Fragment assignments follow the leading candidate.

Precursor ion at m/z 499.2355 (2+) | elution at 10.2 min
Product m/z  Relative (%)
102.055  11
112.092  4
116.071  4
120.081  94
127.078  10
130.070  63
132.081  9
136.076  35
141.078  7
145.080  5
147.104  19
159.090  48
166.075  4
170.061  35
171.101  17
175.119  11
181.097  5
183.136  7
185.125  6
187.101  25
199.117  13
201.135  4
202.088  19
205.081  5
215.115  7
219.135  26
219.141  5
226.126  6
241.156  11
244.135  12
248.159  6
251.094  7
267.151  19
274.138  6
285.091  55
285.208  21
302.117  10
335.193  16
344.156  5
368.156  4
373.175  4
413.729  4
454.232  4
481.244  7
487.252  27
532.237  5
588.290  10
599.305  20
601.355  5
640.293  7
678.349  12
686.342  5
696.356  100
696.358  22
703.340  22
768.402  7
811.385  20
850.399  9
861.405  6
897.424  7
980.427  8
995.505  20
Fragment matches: y(2) +TK at 248.159, y(3) +S at 335.193, y(5) +TY at 599.305, y(6) +P at 696.356, y(7) +D at 811.385, b(2) +WD at 302.117, y(6)-H2O at 678.349, imm Y at 136.076, imm W at 159.090
Peptide call: WDPTYSTK (very high)
Chemical formula: C46H64N10O15
Calculated mass: 996.4553 Da
Mass error: +1.2 ppm
Backbone bonds with an ion: 5 of 7
Stretches of unproven order: T4-Y5, T7-K8

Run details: Digested with trypsin.